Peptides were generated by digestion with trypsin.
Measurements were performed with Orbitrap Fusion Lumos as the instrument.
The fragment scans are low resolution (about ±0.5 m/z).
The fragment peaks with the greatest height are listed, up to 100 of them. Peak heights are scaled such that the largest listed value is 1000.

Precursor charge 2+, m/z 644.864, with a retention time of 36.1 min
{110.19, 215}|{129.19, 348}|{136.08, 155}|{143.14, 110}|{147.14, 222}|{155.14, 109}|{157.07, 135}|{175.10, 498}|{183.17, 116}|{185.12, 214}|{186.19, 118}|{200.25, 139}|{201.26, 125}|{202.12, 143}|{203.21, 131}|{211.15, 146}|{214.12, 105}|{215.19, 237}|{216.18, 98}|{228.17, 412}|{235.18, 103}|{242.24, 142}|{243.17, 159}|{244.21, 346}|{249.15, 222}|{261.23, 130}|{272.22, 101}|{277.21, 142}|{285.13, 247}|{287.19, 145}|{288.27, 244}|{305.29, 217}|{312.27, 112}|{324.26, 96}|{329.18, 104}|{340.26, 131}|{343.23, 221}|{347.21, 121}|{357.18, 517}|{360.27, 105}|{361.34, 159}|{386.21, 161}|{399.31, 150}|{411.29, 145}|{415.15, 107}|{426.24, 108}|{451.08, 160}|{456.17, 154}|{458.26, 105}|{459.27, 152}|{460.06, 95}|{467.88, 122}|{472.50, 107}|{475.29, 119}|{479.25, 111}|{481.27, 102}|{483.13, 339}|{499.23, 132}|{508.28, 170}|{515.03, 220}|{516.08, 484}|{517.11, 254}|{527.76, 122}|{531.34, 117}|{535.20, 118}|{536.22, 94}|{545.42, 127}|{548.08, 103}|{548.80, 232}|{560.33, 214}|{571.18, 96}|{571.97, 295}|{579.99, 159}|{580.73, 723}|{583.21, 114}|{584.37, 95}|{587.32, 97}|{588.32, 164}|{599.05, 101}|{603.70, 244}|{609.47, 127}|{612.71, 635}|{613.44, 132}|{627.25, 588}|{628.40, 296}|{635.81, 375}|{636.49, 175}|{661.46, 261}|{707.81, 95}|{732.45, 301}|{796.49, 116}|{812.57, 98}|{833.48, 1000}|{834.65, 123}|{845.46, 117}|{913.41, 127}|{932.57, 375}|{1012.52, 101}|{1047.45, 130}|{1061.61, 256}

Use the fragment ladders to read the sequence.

The precursor ion at m/z 644.864 carries charge 2+, so its neutral mass is 1287.713 Da.

y ladder from the C-terminus, baseline water + proton = 19.018:
y1 175.10: +156.08 = R
y2 360.27: +185.17 = K(+57.02)
y3 459.27: +99.00 = V
y4 560.33: +101.06 = T
y5 661.46: +101.13 = T
y6 732.45: +70.99 = A
y7 833.48: +101.03 = T
y8 932.57: +99.09 = V
y9 1061.61: +129.04 = E
From the last y ion to the intact peptide (MH+): 227.11 = possibly A + R, or K/Q + V, or L/I + N

Reading the b ions from the N-terminus, with a proton (1.007) as the start:
b2 228.17: +227.16 = possibly A + R, or K/Q + V, or L/I + N
b3 357.18: +129.01 = E
b4 456.17: +98.99 = V

Combined: <227.16>EVTATTVK[Carbamidomethyl]R. These steps give only the mass of each gap.

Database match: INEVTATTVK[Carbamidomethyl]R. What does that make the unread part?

Gap 227.16 -> IN (227.127)
The peptide's calculated mass is 1287.715 Da.

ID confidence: 0.90
Matched peaks:
- y1+, 175.10
- a2+, 200.25
- b2-NH3+, 211.15
- b2+, 228.17
- a3+, 329.18
- b3-NH3+, 340.26
- y2-NH3+, 343.23
- b3+, 357.18
- y2+, 360.27
- b4+, 456.17
- y3+, 459.27
- y9++, 531.34
- y4+, 560.33
- precursor-H2O++, 635.81
- y5+, 661.46
- y6+, 732.45
- y7+, 833.48
- y7+ M+1, 834.65
- y8+, 932.57
- y9+, 1061.61